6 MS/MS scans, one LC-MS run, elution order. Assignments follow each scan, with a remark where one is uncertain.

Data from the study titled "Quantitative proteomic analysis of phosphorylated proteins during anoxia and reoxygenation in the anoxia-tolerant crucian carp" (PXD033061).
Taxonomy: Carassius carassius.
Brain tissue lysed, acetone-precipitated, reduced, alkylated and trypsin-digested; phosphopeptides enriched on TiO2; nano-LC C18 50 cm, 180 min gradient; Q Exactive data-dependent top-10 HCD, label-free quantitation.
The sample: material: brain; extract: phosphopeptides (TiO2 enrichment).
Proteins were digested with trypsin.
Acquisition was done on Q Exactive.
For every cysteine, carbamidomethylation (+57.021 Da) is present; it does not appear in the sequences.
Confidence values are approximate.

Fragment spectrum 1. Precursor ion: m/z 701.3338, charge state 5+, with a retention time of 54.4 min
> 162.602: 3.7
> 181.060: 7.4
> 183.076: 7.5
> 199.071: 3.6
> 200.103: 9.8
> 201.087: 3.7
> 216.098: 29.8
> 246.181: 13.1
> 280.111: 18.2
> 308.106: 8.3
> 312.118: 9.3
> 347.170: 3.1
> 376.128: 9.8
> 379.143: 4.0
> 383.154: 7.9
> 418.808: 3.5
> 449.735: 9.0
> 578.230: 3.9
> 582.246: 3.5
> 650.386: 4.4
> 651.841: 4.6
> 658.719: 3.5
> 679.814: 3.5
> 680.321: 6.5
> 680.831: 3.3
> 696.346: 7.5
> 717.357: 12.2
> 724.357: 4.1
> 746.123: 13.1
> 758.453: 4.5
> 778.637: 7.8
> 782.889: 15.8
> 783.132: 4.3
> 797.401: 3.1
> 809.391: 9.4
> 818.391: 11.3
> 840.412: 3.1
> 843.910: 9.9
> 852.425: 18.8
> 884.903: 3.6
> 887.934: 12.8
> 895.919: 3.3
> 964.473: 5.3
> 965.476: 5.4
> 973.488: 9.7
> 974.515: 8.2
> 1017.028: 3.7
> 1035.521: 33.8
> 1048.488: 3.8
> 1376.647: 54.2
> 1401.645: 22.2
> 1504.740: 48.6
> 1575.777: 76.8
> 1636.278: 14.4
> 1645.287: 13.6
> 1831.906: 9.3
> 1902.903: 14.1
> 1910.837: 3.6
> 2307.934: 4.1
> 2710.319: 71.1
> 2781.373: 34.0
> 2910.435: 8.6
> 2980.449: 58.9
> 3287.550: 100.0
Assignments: 199.071 (b(2)-NH3), 200.103 (internal AQ), 216.098 (b(2)), 246.181 (y(2)), 280.111 (internal CF-CO), 308.106 (internal CF), 347.170 (internal FAQ), 376.128 (b(3)), 379.143 (internal CFA), 449.735 (y(7) 2+), 679.814 (y(11)-H2O 2+), 1035.521 (y(8)), 1376.647 (y(11)), 1504.740 (y(12)), 1831.906 (y(15)), 2710.319 (y(23)), 2781.373 (y(24)), 2980.449 (y(26)), 3287.550 (y(28))
Putative peptide: SQCFAQAPSHED(+14.02)VSLDVLKPEDHHEEKEVK
Confidence in the match: speculative
Close rivals: SQCFAQAPSHE(+14.02)DVSLDVLKPEDHHEEKEVK - speculative
Too few site-determining ions to place the modification firmly.
Observed mass: 3501.633 Da

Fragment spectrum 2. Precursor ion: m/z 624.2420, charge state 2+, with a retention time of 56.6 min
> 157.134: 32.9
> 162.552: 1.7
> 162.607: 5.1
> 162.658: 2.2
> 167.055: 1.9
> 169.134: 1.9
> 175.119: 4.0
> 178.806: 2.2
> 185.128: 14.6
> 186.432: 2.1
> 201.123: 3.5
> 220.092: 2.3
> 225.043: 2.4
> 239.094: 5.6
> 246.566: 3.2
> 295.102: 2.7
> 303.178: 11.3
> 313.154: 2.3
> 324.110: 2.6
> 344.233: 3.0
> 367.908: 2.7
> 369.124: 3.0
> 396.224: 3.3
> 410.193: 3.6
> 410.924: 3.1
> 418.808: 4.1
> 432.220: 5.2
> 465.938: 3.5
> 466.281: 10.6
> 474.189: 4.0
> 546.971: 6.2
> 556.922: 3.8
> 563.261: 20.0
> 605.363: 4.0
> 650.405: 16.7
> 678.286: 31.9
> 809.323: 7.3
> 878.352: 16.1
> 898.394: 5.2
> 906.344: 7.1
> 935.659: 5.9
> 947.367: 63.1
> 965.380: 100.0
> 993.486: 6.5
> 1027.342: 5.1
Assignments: 157.134 (a(2)), 175.119 (y(1)), 185.128 (b(2)), 201.123 (internal LS), 303.178 (y(2)), 432.220 (y(3)), 563.261 (y(4)), 678.286 (y(5)), 809.323 (y(6)), 878.352 (y(7)-H3PO4), 965.380 (y(8)-H3PO4)
Putative peptide: ALSS(+79.97)MDMEQR
Confidence in the match: good
Chemical formula: C45H79N14O21PS2; Observed mass: 1246.469 Da

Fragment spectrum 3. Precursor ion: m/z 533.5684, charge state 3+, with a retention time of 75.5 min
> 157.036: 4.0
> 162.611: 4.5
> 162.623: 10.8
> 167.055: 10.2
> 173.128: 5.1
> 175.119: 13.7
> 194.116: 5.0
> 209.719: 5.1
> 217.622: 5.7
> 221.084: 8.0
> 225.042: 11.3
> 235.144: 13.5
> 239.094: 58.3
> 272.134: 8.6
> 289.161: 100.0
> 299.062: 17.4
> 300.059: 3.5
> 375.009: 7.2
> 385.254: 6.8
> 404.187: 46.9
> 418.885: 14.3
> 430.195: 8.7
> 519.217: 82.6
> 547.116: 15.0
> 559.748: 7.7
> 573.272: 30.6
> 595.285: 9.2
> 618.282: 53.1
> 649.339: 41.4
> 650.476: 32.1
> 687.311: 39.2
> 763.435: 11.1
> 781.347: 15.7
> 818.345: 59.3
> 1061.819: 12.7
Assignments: 175.119 (y(1)), 272.134 (y(2)-NH3), 289.161 (y(2)), 404.187 (y(3)), 430.195 (b(4)), 519.217 (y(4)), 618.282 (y(5)), 687.311 (b(6)), 781.347 (y(6)), 818.345 (b(7))
Putative peptide: DDKAWAMYVDN(+0.98)NR
Confidence in the match: firm
Chemical formula: C68H99N19O24S; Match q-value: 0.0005; Observed mass: 1597.683 Da

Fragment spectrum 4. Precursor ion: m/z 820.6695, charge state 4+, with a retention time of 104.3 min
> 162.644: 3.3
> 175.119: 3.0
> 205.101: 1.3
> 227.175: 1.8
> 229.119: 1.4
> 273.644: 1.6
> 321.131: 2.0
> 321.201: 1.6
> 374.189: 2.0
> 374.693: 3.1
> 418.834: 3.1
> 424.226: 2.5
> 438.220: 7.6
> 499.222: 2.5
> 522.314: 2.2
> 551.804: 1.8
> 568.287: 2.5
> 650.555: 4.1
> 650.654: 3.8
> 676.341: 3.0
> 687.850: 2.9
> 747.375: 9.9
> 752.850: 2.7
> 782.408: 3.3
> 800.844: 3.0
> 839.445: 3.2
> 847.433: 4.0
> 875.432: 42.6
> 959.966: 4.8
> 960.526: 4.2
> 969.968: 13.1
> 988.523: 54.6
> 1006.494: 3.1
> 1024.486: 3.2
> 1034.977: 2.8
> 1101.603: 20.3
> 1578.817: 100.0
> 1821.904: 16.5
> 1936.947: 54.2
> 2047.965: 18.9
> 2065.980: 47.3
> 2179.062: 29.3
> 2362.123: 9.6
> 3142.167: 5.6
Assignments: 175.119 (y(1)), 227.175 (internal IL), 374.189 (b(6) 2+), 438.220 (b(7) 2+), 522.314 (y(4)), 676.341 (b(5)), 747.375 (b(6)), 839.445 (y(7)), 847.433 (y(15) 2+), 875.432 (b(7)), 959.966 (y(18)-H2O 2+), 960.526 (a(8)), 988.523 (b(8)), 1024.486 (y(19)-H2O 2+), 1101.603 (b(9)), 1578.817 (y(14)), 1821.904 (y(17)), 1936.947 (y(18)), 2047.965 (y(19)-H2O), 2065.980 (y(19)), 2179.062 (y(20))
Putative peptide: NRYEIAQILLEN(+0.98)GADPNATDKLESTPLHR
Confidence in the match: good
Chemical formula: C141H227N41O49; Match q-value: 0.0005; Observed mass: 3278.649 Da

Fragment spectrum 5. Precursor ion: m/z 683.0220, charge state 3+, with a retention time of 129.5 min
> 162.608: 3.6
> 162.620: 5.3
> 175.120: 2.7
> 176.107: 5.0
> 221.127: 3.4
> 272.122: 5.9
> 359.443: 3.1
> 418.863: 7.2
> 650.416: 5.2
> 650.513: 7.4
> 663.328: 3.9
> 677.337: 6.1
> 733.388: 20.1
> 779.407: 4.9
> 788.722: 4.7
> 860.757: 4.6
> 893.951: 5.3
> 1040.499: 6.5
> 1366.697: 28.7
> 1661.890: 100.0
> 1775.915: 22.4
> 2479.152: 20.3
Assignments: 175.120 (y(1)), 272.122 (b(3)), 677.337 (precursor-NH3 3+), 733.388 (y(12) 2+), 779.407 (y(7)), 1366.697 (y(11)), 1661.890 (y(14)), 1775.915 (b(16))
Putative peptide: GDVNPVVHFFRSFVSSPR
Confidence in the match: good
Chemical formula: C94H139N27O25; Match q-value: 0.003; Observed mass: 2046.044 Da

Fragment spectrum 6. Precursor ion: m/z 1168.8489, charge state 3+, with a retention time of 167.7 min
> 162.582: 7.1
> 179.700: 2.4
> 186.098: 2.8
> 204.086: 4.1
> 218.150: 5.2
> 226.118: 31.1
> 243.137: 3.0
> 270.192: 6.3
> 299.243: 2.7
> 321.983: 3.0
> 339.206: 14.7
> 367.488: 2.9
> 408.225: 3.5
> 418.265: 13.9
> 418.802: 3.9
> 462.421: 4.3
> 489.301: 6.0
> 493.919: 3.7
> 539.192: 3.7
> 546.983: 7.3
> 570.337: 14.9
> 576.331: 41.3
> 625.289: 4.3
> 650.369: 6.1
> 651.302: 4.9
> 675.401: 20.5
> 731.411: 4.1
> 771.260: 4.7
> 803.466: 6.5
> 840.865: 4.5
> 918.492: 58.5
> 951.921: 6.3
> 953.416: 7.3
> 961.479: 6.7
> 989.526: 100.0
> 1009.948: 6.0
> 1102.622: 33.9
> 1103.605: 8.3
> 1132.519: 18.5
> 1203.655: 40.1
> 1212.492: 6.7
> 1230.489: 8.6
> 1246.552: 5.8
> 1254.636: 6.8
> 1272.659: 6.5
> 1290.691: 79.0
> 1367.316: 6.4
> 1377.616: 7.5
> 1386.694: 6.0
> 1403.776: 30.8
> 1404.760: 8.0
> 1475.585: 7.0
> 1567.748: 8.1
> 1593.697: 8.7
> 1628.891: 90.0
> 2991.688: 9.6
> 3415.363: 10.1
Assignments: 218.150 (y(2)), 226.118 (internal PQ), 270.192 (b(2)), 339.206 (internal PQL), 418.265 (y(4)), 489.301 (y(5)), 570.337 (b(5)), 576.331 (y(6)), 675.401 (y(7)), 803.466 (y(8)), 918.492 (y(9)), 989.526 (y(10)), 1102.622 (y(11)), 1203.655 (y(12)), 1230.489 (b(11)-H3PO4), 1290.691 (y(13)), 1403.776 (y(14)), 1475.585 (b(13)-H3PO4), 1628.891 (y(16))
Putative peptide: RLSNVS(+79.97)S(+79.97)SGS(+79.97)INMTDSPQLSTLADQVSASLAK
Confidence in the match: speculative
Close rivals: RLSNVS(+79.97)SS(+79.97)GS(+79.97)INMTDSPQLSTLADQVSASLAK - speculative; RLSNVSS(+79.97)S(+79.97)GS(+79.97)INMTDSPQLSTLADQVSASLAK - speculative; RLSNVS(+79.97)S(+79.97)S(+79.97)GSINMTDSPQLSTLADQVSASLAK - speculative
Too few site-determining ions to place the modification firmly.
Observed mass: 3503.525 Da